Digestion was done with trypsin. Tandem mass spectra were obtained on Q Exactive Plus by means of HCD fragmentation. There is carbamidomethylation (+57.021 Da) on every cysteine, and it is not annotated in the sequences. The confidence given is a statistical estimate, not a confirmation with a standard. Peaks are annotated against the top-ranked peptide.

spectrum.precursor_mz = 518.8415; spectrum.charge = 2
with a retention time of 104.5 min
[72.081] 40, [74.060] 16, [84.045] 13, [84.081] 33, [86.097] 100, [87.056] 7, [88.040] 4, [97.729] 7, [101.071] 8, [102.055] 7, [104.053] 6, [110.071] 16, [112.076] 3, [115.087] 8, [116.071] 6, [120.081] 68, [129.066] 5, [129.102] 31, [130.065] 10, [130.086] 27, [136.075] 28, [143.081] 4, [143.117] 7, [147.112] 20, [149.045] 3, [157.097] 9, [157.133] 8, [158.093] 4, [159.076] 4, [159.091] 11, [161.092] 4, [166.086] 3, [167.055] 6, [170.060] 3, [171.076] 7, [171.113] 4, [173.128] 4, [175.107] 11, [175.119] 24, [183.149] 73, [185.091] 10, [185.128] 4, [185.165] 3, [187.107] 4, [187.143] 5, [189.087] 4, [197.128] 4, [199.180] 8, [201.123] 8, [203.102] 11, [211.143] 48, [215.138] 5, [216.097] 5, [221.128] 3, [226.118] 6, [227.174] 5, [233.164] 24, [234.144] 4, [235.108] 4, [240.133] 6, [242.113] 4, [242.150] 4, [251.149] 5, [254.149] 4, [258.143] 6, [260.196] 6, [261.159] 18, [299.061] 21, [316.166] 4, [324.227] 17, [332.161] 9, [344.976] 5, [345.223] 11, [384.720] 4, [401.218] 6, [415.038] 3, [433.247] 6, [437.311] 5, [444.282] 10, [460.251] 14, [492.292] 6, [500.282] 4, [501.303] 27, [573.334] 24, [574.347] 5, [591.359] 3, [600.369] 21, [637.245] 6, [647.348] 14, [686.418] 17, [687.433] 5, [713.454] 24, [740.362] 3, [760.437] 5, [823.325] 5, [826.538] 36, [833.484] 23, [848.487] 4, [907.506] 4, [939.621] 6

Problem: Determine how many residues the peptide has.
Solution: The peptide has 10 residues.

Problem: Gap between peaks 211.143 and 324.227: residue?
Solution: A residue mass of 113.084, that of leucine or isoleucine (L/I), matches the observed gap of 113.084.

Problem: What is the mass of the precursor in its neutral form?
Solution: 1035.668 Da, where the mass equals 2 times (m/z − 1.00728).

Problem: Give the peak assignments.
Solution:
m/z 147.112: y1
m/z 260.196: y2
m/z 444.282: y4
m/z 501.303: y5
m/z 600.369: y6
m/z 713.454: y7
m/z 826.538: y8
m/z 939.621: y9
m/z 211.143: b2
m/z 324.227: b3
m/z 437.311: b4
m/z 129.102: y1-H2O
m/z 130.086: y1-NH3
m/z 242.150: y5-H2O++
m/z 183.149: a2
m/z 242.113: int. GPS
m/z 254.149: int. VGP
m/z 72.081: Imm-V
m/z 84.081: Imm-K-NH3
m/z 86.097: Imm-L/I

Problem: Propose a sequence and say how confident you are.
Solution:
1. PIILVGPSLK (99%)

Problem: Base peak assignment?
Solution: The ion Imm-L/I accounts for m/z 86.097: the immonium ion of leucine or isoleucine.

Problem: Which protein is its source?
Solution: Voltage-dependent L-type calcium channel subunit beta-1 (Cacnb1, Q8R3Z5), residues 231 to 240.